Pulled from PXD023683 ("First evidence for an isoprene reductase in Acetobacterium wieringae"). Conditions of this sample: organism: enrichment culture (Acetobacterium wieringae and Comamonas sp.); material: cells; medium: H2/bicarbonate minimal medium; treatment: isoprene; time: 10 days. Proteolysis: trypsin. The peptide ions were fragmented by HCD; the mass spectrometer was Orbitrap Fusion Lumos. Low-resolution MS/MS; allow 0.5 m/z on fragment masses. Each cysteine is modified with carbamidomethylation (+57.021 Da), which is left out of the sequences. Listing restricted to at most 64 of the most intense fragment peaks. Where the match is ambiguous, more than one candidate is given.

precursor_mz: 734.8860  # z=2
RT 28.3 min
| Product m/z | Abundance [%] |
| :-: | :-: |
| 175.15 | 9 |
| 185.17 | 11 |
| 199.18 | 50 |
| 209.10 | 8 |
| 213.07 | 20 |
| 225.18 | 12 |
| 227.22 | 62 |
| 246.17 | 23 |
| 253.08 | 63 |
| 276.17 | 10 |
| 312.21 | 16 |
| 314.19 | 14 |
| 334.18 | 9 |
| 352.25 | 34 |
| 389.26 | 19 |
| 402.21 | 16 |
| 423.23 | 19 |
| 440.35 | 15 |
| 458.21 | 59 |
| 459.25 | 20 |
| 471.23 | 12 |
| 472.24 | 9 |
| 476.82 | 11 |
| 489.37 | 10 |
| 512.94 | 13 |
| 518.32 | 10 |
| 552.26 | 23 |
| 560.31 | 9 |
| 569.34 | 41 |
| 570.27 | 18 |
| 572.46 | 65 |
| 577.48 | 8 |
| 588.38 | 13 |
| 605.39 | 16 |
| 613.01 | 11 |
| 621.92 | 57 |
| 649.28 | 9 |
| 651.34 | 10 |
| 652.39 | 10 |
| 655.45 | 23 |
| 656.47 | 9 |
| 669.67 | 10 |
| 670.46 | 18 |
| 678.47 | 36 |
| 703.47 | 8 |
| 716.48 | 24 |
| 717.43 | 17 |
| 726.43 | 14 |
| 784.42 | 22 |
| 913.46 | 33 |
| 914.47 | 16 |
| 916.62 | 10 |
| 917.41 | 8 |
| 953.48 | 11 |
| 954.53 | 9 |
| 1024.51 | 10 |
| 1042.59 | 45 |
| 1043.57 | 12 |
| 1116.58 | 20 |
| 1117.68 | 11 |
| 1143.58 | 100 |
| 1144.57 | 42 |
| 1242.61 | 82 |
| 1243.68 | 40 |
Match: ILVTEEEHEITR
Probability correct: 0.99
Competing matches: nothing close
Modified residues: none | Elemental formula: C63H105N17O23 | Calculated mass: 1467.7569 Da | Backbone bonds with an ion: 11 of 11
Ions assigned: y1 175.15; a2 199.18; b2-H2O 209.10; b2 227.22; y2 276.17; y3 389.26; y4 518.32; y9++ 572.46; y10++ 621.92; y5 655.45; y5 iso1 656.47; y11++ 678.47; y6 784.42; y7 913.46; y7 iso1 914.47; y8-H2O 1024.51; y8 1042.59; y8 iso1 1043.57; y9 1143.58; y9 iso1 1144.57; y10 1242.61; y10 iso1 1243.68